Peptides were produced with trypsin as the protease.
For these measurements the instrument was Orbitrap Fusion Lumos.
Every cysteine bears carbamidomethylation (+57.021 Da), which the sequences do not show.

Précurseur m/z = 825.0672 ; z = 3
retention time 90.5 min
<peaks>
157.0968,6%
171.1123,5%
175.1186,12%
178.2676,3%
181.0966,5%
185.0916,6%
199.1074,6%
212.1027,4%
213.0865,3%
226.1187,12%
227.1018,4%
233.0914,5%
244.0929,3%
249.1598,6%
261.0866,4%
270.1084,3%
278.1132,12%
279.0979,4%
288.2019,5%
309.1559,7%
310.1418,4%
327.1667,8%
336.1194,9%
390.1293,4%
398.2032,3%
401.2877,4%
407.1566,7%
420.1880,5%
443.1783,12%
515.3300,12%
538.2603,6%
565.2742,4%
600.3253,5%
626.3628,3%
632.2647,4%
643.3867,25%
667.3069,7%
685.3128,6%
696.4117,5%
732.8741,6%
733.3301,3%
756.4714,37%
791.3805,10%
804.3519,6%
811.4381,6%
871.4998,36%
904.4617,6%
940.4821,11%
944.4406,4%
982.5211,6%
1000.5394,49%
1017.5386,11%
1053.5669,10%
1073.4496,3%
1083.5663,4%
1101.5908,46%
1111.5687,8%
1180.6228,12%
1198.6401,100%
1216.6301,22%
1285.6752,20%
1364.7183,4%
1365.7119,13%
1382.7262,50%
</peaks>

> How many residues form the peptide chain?
Number of residues: 22.

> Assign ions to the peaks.
175.1186 (y1), 288.2019 (y2), 401.2877 (y3), 515.3300 (y4), 643.3867 (y5), 756.4714 (y6), 871.4998 (y7), 1000.5394 (y8), 1101.5908 (y9), 1198.6401 (y10), 1285.6752 (y11), 1382.7262 (y12), 278.1132 (b2), 407.1566 (b3), 632.2647 (b5), 804.3519 (b7), 626.3628 (y5-NH3), 982.5211 (y8-H2O), 1180.6228 (y10-H2O), 1364.7183 (y12-H2O), 1365.7119 (y12-NH3), 261.0866 (b2-NH3), 390.1293 (b3-NH3), 1073.4496 (b10-H2O), 157.0968 (internal-PS-CO), 171.1123 (internal-PT-CO), 181.0966 (internal-PT-H2O), 185.0916 (internal-PS), 199.1074 (internal-PT), 226.1187 (internal-PQ), 227.1018 (internal-EP), 244.0929 (internal-NE), 309.1559 (internal-PQT-H2O), 327.1667 (internal-PQT), 398.2032 (internal-PQTA), 443.1783 (internal-PTED)

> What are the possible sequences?
YNEPQTAGTEPSPTEDIQNLLR
Estimated probability: 99%

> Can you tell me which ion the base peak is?
m/z 1198.6401 = y10; the last 10 residues (PTEDIQNLLR), charge 1+.